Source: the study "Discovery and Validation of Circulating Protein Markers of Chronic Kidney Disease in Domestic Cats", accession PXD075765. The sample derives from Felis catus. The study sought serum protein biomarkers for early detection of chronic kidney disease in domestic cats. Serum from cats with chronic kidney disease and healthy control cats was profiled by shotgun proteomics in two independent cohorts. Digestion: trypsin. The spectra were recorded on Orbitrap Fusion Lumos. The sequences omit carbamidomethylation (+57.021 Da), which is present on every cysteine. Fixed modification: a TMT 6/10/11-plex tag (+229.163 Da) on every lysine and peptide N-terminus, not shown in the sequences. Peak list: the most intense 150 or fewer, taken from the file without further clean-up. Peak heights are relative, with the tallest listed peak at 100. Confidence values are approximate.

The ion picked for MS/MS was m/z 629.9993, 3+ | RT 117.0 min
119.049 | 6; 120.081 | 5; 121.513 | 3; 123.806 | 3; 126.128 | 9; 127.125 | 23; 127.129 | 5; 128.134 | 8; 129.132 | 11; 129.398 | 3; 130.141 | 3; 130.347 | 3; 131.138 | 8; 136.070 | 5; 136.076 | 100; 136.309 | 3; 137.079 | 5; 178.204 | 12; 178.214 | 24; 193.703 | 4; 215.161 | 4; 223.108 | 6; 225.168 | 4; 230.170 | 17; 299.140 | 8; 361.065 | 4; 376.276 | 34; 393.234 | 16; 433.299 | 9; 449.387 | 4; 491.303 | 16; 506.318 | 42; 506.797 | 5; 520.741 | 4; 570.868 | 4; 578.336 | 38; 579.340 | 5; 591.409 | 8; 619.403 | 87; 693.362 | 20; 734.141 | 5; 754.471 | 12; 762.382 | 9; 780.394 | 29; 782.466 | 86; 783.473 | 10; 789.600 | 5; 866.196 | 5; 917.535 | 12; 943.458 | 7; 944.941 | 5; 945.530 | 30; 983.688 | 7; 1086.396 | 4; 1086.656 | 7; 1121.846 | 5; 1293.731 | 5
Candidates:
#1 YLLYYYSDSDK, secure, 99%
PTMs: only the fixed ones | Molecular formula: C84[13C]8H132N14[15N]2O26 | Calculated monoisotopic mass: 1886.9708 Da | Mass error: +2.8 ppm | Share of listed intensity explained: 79% | Backbone bonds with an ion: 10 of 10 | Observed mass: 1886.976 Da | Order not fixed by the main ion series: none
Explained peaks:
reporter 126.128
reporter 127.125
reporter 127.129
reporter 128.134
reporter 129.132
reporter 130.141
reporter 131.138
imm Y 136.076
imm Y M+1 137.079
intact tag 230.170
y1 376.276
b1 393.234
y2 491.303
b2 506.318
y3 578.336
y3 M+1 579.340
a3 591.409
b3 619.403
y4 693.362
a4 754.471
y5-H2O 762.382
y5 780.394
b4 782.466
b4 M+1 783.473
a5 917.535
y6 943.458
b5 945.530